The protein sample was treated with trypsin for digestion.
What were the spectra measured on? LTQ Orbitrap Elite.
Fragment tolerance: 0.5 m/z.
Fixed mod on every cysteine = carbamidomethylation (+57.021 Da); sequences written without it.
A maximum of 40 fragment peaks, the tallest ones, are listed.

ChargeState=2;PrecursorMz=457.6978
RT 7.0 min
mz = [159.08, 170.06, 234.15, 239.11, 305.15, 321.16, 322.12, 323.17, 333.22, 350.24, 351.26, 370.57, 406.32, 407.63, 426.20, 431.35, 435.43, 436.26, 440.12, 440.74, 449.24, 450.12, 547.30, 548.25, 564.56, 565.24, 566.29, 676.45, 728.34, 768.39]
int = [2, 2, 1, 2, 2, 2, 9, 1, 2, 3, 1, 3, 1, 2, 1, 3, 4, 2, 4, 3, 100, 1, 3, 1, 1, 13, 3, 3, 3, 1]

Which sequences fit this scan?
WYEDSSK [almost certain, 99%]

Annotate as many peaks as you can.
y2 = 234.15 | y3 = 321.16 | a2 = 322.12 | b2 = 350.24 | b2 iso1 = 351.26 | y5-H2O = 547.30 | y5 = 565.24 | y6 = 728.34

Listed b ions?
b2.

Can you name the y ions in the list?
y2, y3, y5 and y6.

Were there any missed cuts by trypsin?
Missed sites: 0.

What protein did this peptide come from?
Large ribosomal subunit protein uL15/eL18 domain-containing protein (Tb05.6E7.1030, Q57U68), residues 301 to 307.